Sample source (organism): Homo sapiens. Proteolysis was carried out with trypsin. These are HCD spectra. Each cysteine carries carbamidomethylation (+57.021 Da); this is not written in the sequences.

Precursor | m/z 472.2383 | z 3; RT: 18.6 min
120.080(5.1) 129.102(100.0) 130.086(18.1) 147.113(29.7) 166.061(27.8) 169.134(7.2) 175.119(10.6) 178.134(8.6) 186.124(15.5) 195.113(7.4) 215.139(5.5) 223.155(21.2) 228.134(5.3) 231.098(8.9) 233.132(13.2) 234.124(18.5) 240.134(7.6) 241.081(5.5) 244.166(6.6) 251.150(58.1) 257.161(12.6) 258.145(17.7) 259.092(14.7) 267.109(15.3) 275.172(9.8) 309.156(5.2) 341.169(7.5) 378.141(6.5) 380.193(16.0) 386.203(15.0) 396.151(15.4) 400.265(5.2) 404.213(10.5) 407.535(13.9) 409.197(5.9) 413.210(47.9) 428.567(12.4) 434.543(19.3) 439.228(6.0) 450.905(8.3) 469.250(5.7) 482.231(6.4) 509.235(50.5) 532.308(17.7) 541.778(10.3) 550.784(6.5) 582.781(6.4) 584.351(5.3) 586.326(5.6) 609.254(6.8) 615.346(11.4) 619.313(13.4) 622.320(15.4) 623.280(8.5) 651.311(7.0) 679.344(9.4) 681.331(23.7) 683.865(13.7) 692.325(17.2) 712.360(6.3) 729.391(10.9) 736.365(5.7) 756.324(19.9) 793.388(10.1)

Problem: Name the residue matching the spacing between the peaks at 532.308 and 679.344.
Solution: The step is 147.036; methionine (M) with oxidation has residue mass 147.035 and matches it.

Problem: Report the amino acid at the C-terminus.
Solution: It is lysine (K).

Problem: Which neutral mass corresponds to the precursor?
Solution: 1413.693 Da = 3 × (m/z − 1.00728).

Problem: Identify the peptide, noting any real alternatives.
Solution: LHEEINM[Oxidation]KEQK
Estimated confidence: 99%

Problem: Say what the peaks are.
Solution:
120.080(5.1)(unknown) 129.102(100.0)(y1-H2O) 130.086(18.1)(y1-NH3) 147.113(29.7)(y1) 166.061(27.8)(unknown) 169.134(7.2)(unknown) 175.119(10.6)(unknown) 178.134(8.6)(unknown) 186.124(15.5)(unknown) 195.113(7.4)(unknown) 215.139(5.5)(unknown) 223.155(21.2)(a2) 228.134(5.3)(unknown) 231.098(8.9)(unknown) 233.132(13.2)(unknown) 234.124(18.5)(unknown) 240.134(7.6)(unknown) 241.081(5.5)(unknown) 244.166(6.6)(unknown) 251.150(58.1)(b2) 257.161(12.6)(y2-H2O) 258.145(17.7)(y2-NH3) 259.092(14.7)(unknown) 267.109(15.3)(unknown) 275.172(9.8)(y2) 309.156(5.2)(unknown) 341.169(7.5)(unknown) 378.141(6.5)(HEE-H2O internal) 380.193(16.0)(b3) 386.203(15.0)(y3-H2O) 396.151(15.4)(HEE internal) 400.265(5.2)(unknown) 404.213(10.5)(y3) 407.535(13.9)(unknown) 409.197(5.9)(unknown) 413.210(47.9)(unknown) 428.567(12.4)(unknown) 434.543(19.3)(y10+++) 439.228(6.0)(unknown) 450.905(8.3)(prec-CH4SO+++) 469.250(5.7)(unknown) 482.231(6.4)(unknown) 509.235(50.5)(b4) 532.308(17.7)(y4) 541.778(10.3)(unknown) 550.784(6.5)(y9-CH4SO++) 582.781(6.4)(y9++) 584.351(5.3)(unknown) 586.326(5.6)(unknown) 609.254(6.8)(unknown) 615.346(11.4)(y5-CH4SO) 619.313(13.4)(y10-CH4SO++) 622.320(15.4)(b5) 623.280(8.5)(unknown) 651.311(7.0)(y10++) 679.344(9.4)(y5) 681.331(23.7)(unknown) 683.865(13.7)(unknown) 692.325(17.2)(unknown) 712.360(6.3)(unknown) 729.391(10.9)(y6-CH4SO) 736.365(5.7)(b6) 756.324(19.9)(unknown) 793.388(10.1)(y6)